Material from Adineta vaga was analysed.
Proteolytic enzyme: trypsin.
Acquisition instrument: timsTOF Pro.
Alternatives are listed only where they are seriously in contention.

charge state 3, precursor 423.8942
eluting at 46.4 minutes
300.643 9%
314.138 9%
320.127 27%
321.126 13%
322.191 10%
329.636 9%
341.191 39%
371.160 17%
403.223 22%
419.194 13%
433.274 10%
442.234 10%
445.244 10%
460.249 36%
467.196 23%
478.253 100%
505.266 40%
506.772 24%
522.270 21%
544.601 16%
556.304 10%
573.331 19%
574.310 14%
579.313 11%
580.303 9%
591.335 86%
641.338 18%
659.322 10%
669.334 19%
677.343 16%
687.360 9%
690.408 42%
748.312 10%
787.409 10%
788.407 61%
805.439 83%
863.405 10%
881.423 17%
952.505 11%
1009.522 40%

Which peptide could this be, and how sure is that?
IFGFDVIHGHK
How sure: 99%

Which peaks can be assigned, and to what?
m/z 320.127: internal-GFD
m/z 341.191: y3
m/z 403.223: y7²⁺
m/z 419.194: internal-GFDV
m/z 467.196: internal-FGFD
m/z 478.253: y4
m/z 505.266: y9²⁺
m/z 574.310: y5-NH3
m/z 591.335: y5
m/z 690.408: y6
m/z 788.407: y7-NH3
m/z 805.439: y7
m/z 952.505: y8
m/z 1009.522: y9